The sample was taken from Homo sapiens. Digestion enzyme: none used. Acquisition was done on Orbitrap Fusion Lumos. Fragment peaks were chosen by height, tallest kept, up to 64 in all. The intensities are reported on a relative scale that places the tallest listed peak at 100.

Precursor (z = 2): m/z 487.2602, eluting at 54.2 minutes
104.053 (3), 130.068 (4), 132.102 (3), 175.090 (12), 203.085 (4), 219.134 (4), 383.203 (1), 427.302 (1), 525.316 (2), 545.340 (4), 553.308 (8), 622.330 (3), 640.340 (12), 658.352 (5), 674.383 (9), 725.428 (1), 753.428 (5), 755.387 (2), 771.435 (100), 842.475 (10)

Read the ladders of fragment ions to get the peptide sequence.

For the precursor at m/z 487.2602 in charge state 2+, the neutral mass is 972.506 Da.

y series | from C-terminus | start H2O + H+ (19.018):
y1 132.102: +113.084 = L/I
y2 219.134: +87.032 = S
y(n) 545.340: +326.206 = a stretch of undetermined residues
y(n) 674.383: +129.043 = E
y(n) 771.435: +97.052 = P
y(n) 842.475: +71.040 = A
The gap from the last y ion to the whole peptide (MH+) is 131.04, which corresponds to M

Here is the b series, read from the N-terminus and starting from a proton (1.007):
b2 203.085: +202.078 = a gap (could be A + M, or C + V, or D + S, or T + T, in either order)
b(n) 755.387: +552.302 = a stretch of undetermined residues
From the final b ion to the whole peptide (MH+ minus water): 200.12 = a gap (could be L/I + S, or T + V, in either order)

From these steps alone: MAPE(326.206 Da)SL. L is written for L/I.

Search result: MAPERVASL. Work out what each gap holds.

326.206 = RVA (calculated 326.207)
Calculated mass 972.506 Da; observed 972.506 Da.

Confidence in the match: 99%
Peak identities: y7 771.435 | internal-PERVAS 640.340 | a2 175.090 | y8 842.475 | y6 674.383 | internal-PERVA 553.308 | y7-H2O 753.428 | b2 203.085 | y2 219.134 | y5 545.340 | imm. M 104.053 | y1 132.102 | b7 755.387 | internal-PER 383.203